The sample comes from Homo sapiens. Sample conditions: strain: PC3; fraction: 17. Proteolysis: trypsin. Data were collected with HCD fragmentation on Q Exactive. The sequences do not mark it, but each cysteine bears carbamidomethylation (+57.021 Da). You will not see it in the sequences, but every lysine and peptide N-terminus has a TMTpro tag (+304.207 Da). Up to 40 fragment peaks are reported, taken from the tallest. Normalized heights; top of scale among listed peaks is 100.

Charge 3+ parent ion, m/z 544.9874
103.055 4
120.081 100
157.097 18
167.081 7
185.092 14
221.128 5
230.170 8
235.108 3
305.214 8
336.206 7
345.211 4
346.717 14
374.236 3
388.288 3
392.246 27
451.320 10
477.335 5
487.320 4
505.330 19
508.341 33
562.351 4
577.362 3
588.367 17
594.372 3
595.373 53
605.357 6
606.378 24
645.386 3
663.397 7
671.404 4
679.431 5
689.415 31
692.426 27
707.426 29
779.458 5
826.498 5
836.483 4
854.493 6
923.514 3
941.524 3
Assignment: SLTTFSPSGK (0.99)
Modified residues: only the fixed ones | Backbone bonds with an ion: 9 of 9 | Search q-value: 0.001 | Protein match: Proteasome subunit alpha type-2 (PSMA2, P25787) | Location: 9-18 | Neutral mass: 1631.940 Da | Stretches of unproven order: none
Fragment matches: {"y1": 451.320, "y2": 508.341, "y3": 595.373, "y4": 692.426, "y4++": 346.717, "y5": 779.458, "b1": 392.246, "b2": 505.330, "b3": 606.378, "b4": 707.426, "b5": 854.493, "b6": 941.524, "y3-H2O": 577.362, "b2-H2O": 487.320, "b3-H2O": 588.367, "b4-H2O": 689.415, "b5-H2O": 836.483, "b6-H2O": 923.514, "a2": 477.335, "a4": 679.431, "a5": 826.498, "internal SP-CO": 157.097, "internal SP-H2O": 167.081, "internal SP": 185.092, "internal FS": 235.108, "immonium F": 120.081, "cleaved tag": 305.214}